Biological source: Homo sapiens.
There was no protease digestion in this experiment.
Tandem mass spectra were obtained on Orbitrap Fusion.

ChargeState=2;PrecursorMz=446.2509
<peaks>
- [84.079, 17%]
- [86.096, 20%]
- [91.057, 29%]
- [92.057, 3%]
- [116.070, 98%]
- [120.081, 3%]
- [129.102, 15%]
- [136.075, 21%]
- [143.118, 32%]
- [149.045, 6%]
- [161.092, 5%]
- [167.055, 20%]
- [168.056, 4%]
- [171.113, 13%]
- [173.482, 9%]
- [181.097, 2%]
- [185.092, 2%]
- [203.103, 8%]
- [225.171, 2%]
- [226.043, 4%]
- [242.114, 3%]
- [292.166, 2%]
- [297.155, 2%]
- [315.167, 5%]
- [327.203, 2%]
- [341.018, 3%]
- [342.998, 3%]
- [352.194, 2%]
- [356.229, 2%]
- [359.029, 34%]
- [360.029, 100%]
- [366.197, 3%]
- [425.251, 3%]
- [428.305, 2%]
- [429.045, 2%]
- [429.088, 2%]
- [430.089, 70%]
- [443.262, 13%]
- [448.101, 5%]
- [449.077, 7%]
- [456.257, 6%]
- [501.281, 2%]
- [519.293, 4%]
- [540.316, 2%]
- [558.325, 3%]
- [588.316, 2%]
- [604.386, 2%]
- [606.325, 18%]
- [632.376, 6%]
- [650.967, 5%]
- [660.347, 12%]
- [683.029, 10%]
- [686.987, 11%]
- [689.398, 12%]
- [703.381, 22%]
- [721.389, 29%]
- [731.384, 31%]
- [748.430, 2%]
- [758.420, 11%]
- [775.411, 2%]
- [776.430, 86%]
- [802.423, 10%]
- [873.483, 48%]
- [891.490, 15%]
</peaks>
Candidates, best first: {"GLYKGLGSP": "confident, 99%"}
PTMs: none | Elemental formula: C41H66N10O12 | Monoisotopic mass: 890.4862 Da | Precursor mass error: +1.2 ppm | Intensity explained: 45% | Bonds covered: 6 of 8 | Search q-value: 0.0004 | Species: Homo sapiens | Residues whose order the peaks leave open: G1-L2, K4-G5
Fragment matches: 116.070 y(1) +P | 203.103 y(2) +S | 558.325 y(6) | 721.389 y(7) +Y | 171.113 b(2) +GL | 519.293 b(5) +YKG | 632.376 b(6) +L | 689.398 b(7) +G | 776.430 b(8) +S | 185.092 y(2)-H2O | 242.114 y(3)-H2O | 540.316 y(6)-H2O | 703.381 y(7)-H2O | 352.194 y(7)-H2O^2+ | 501.281 b(5)-H2O | 758.420 b(8)-H2O | 143.118 a(2) | 604.386 a(6) | 748.430 a(8) | 891.490 p | 292.166 YK internal | 315.167 GLGS internal | 356.229 KGLG internal | 84.079 imm. K-NH3 | 86.096 imm. L/I | 136.075 imm. Y